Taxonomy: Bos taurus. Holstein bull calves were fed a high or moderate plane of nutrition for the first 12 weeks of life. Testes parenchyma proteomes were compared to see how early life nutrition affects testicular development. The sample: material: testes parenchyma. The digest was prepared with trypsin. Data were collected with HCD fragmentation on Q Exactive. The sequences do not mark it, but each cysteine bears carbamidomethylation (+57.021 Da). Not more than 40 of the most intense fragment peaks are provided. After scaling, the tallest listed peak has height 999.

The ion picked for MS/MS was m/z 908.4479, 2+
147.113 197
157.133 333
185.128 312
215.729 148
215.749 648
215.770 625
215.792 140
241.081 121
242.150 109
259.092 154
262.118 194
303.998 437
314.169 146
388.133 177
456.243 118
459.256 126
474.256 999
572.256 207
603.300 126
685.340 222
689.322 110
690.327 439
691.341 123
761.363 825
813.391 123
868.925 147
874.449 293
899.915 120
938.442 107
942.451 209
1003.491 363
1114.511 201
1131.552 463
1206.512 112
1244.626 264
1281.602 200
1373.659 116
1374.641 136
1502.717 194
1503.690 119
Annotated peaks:
474.26: y4
761.36: y7
1131.55: y10
690.33: y6
1003.49: y9
157.13: a2
185.13: b2
874.45: y8
1244.63: y11
685.34: b6
942.45: b8
572.26: b5
1114.51: y10-NH3
147.11: y1
1502.72: y13
388.13: int. EEE
259.09: int. EE
314.17: b3
603.30: y5
813.39: b7
241.08: int. EE-H2O
456.24: y4-H2O
1373.66: y12
242.15: int. LQ
Shortlist: {"AIEEELQEIASEPTEK": 0.99}
Modified residues: none | Calculated mass: 1814.8786 Da | Precursor error: +1.5 ppm | Share of listed intensity explained: 66% | Backbone bonds with an ion: 12 of 15 | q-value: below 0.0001 | Protein: Matrilin-2 (MATN2, A5D7D5) | Residues: 799-814 | Order taken from the database: A1-I2, P13-E15